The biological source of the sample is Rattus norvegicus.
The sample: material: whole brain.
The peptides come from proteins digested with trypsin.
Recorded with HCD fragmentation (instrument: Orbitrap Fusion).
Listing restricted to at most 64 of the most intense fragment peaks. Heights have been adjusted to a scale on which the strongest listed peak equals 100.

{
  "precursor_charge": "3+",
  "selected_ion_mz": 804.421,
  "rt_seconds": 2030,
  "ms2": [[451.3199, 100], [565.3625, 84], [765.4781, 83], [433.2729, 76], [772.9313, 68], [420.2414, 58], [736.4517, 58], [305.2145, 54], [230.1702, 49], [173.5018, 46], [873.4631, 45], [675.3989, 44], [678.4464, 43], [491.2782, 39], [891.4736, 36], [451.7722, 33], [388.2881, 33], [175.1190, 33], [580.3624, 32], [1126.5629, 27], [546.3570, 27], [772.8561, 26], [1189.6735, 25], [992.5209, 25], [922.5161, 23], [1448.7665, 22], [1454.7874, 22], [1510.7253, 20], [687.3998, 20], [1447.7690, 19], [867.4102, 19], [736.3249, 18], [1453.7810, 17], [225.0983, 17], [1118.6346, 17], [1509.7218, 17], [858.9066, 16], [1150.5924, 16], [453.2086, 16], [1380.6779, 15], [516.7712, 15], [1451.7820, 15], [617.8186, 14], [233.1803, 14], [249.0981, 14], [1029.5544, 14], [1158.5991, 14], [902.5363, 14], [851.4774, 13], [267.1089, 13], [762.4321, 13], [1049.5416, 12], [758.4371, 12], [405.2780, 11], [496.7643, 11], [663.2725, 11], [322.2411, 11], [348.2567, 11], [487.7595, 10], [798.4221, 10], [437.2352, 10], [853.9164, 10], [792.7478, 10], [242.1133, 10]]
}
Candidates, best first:
  [+304.2071]-QLESETGTTEEHSLNK[+304.2071]: firm
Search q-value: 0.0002
Precursor neutral mass: 2410.241 Da
Order taken from the database: T9-E10
Ions assigned: 225.0983 internal HS, 249.0981 internal EH-H2O, 267.1089 internal EH, 305.2145 cleaved tag, 405.2780 a1+, 433.2729 b1+, 451.3199 y1+, 451.7722 y5++, 546.3570 b2+, 565.3625 y2+, 675.3989 b3+, 678.4464 y3+, 762.4321 b4+, 765.4781 y4+, 798.4221 parent-H2O+++, 867.4102 b13++, 873.4631 b5-H2O+, 891.4736 b5+, 902.5363 y5+, 992.5209 b6+, 1049.5416 b7+, 1150.5924 b8+, 1380.6779 b10+, 1509.7218 b11+, 1510.7253 b11+ iso1